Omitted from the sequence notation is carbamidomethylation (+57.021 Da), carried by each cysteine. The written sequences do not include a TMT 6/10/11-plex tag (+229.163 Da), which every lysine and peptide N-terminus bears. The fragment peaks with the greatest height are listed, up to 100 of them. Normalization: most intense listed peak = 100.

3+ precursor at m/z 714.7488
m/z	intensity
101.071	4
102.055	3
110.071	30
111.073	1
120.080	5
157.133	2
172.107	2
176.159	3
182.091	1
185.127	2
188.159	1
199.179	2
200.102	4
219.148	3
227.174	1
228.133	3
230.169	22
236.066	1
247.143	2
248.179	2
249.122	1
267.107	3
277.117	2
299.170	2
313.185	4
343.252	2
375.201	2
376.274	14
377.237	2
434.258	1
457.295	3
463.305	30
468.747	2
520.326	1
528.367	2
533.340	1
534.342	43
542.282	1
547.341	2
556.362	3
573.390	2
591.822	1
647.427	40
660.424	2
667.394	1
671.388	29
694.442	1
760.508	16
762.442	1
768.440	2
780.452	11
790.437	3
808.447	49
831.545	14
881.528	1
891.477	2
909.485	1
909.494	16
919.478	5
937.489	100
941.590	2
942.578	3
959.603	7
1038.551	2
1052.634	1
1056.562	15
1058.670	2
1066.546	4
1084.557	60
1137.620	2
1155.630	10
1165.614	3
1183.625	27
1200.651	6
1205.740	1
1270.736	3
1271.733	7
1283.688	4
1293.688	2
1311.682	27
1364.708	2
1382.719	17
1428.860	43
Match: LNVDHEFVQAIIASK (confidence 0.99)
Mods: only the fixed ones
Chemical formula: C92[13C]8H162N22[15N]2O27
Monoisotopic mass: 2141.2250 Da
Intensity explained: 87%
Cleavages seen: 14 of 14
Precursor neutral mass: 2141.225 Da
Order taken from the database: none
Fragment assignments: 101.071 is immonium Q, 102.055 is immonium E, 110.071 is immonium H, 111.073 is immonium H M+1, 120.080 is immonium F, 157.133 is internal AI-CO, 172.107 is internal QA-CO, 185.127 is internal AI, 199.179 is internal II-CO, 200.102 is internal QA, 219.148 is internal FV-CO, 227.174 is internal II, 228.133 is internal VQ, 230.169 is tag ion, 247.143 is internal FV, 249.122 is internal EF-CO, 267.107 is internal HE, 277.117 is internal EF, 299.170 is internal VQA, 313.185 is internal QAI, 343.252 is b1, 375.201 is internal FVQ, 376.274 is y1, 457.295 is b2, 463.305 is y2, 528.367 is a3, 534.342 is y3, 556.362 is b3, 647.427 is y4, 671.388 is b4, 760.508 is y5, 780.452 is a5, 790.437 is b5-H2O, 808.447 is b5, 831.545 is y6, 909.494 is a6, 919.478 is b6-H2O, 937.489 is b6, 941.590 is y7-H2O, 942.578 is y7-NH3, 959.603 is y7, 1056.562 is a7, 1058.670 is y8, 1066.546 is b7-H2O, 1084.557 is b7, 1155.630 is a8, 1165.614 is b8-H2O, 1183.625 is b8, 1205.740 is y9, 1283.688 is a9, 1311.682 is b9, 1364.708 is b10-H2O, 1382.719 is b10

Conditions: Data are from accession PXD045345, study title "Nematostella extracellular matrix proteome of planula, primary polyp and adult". The sample comes from Nematostella vectensis. Sample details: material: decellularized mesoglea (extracellular matrix). Digestion: trypsin. Analysis was carried out on Q Exactive.